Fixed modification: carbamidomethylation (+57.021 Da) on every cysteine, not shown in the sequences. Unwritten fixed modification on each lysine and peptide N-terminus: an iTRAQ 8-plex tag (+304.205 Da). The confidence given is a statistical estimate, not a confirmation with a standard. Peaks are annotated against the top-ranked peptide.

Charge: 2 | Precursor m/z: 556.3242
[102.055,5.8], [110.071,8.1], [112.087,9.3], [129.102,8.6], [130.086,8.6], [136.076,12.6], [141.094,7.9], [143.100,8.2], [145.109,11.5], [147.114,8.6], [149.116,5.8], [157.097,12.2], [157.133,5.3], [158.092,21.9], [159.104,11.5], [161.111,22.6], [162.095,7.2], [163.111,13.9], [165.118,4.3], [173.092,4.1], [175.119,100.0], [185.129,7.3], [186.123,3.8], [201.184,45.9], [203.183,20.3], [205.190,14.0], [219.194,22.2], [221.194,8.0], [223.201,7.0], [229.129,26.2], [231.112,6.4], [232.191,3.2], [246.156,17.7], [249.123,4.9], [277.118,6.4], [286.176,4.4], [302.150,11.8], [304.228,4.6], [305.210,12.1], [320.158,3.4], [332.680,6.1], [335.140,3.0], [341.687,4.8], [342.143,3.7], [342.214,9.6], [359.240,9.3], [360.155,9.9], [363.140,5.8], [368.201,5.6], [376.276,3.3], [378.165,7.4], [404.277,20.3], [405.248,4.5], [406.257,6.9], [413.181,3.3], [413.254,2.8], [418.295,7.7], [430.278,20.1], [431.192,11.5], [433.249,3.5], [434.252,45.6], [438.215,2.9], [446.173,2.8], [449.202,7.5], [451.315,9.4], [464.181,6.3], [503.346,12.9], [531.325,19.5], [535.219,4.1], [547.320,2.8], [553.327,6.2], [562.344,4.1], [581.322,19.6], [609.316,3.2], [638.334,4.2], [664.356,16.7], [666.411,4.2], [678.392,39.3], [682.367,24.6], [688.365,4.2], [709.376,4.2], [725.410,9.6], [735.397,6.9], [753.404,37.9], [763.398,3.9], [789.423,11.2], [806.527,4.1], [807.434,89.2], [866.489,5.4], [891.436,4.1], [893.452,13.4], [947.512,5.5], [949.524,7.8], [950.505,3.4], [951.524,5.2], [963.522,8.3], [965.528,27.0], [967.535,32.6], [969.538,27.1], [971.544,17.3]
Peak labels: 175.119: y1 | 434.252: b1 | 678.392: y6 | 753.404: b4 | 229.129: y2-NH3 | 682.367: b3 | 158.092: y1-NH3 | 430.278: y4 | 581.322: b2 | 531.325: y5 | 246.156: y2 | 664.356: b3-H2O | 305.210: intact tag | 302.150: FTA-H2O internal | 725.410: a4 | 342.214: y3-NH3 | 359.240: y3 | 112.087: imm(R-NH3) | 406.257: a1 | 735.397: b4-H2O | 553.327: a2 | 102.055: imm(E) | 866.489: b5 | 286.176: TAI internal | 320.158: FTA internal | 547.320: prec-H2O++ | 413.254: y4-NH3
Best match: EFTAIAR
Confidence in the match: secure
Elemental formula: C43[13C]7H82N13[15N]O14; Monoisotopic mass: 1110.6340 Da; Explained intensity: 40%; From protein: Uncharacterized protein (PTTT1_LOCUS5232, A0A8J9WZ89); Observed mass: 1110.634 Da

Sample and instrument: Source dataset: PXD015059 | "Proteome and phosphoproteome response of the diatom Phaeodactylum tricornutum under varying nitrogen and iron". Derived from Phaeodactylum tricornutum. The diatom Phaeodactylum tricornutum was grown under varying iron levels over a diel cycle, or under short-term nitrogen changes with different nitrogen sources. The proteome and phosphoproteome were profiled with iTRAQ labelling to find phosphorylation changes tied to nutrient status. Sample conditions: material: cells. The sample was digested using trypsin. For these measurements the instrument was LTQ Orbitrap Velos.